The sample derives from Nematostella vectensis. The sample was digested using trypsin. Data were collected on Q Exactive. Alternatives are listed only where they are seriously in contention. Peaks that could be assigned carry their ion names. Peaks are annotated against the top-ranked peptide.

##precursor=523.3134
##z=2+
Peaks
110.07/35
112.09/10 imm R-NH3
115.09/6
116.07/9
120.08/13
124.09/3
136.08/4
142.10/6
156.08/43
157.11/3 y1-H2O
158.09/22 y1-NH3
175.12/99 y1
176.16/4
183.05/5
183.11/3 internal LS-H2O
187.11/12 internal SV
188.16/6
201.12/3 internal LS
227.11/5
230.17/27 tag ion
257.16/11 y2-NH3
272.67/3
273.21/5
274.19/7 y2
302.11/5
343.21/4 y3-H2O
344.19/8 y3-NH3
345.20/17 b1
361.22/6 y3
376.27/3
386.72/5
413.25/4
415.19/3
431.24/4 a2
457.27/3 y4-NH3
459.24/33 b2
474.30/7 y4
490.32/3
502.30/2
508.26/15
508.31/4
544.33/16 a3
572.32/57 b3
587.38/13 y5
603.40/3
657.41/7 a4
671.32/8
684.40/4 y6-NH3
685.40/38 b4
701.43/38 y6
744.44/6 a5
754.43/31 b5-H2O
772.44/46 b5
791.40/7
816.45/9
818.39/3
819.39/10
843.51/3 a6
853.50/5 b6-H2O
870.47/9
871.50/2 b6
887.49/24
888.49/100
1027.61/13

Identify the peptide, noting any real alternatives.
(tmt)-DNLLSVR
Conf.: secure
Could also be: none found

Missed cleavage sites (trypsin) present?
Zero missed sites.

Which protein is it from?
Eukaryotic translation initiation factor 3 subunit M (v1g192238, A7SPX9), residues 361 to 367.